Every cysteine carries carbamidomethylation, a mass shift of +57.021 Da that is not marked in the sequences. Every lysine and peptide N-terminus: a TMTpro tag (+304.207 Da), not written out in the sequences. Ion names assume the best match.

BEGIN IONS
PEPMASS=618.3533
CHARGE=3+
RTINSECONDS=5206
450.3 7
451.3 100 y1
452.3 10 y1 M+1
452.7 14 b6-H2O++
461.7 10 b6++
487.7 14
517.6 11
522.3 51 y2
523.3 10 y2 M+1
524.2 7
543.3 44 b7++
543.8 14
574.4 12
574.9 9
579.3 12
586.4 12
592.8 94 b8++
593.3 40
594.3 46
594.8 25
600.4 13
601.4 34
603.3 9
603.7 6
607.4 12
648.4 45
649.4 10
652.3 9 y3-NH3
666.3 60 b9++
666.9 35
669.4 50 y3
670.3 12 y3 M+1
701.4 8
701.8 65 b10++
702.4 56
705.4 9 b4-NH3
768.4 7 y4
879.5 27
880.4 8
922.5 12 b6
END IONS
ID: MATNTVYVFAK - 0.99
Modified residues: only the fixed ones; Theoretical neutral mass: 1852.0414 Da; Mass error: -1.8 ppm; Bonds covered: 5 of 10; Protein: DNA-directed RNA polymerase II subunit RPB2 (POLR2B, P30876); Taxon: Homo sapiens; Precursor neutral mass: 1852.038 Da

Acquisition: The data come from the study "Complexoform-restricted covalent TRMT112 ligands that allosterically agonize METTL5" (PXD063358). Sample origin: Homo sapiens. Sample conditions: strain: Ramos; material: cells; extract: streptavidin enrichment of probe-labelled proteins (protein-directed ABPP); method: TMT multiplex, MS3, Orbitrap; multiplexed conditions: DMSO or competitors FWG-1A, FWG-1B, FWG-2A, FWG-2B (50 µM, 3 h) followed by alkyne probes FWG-3A, FWG-3B, FWG-4A, FWG-4B (10 µM, 1 h); fraction: 10. Proteolytic enzyme: trypsin. For these spectra the fragmentation method was CID. Fragment m/z values are accurate only to about 0.5.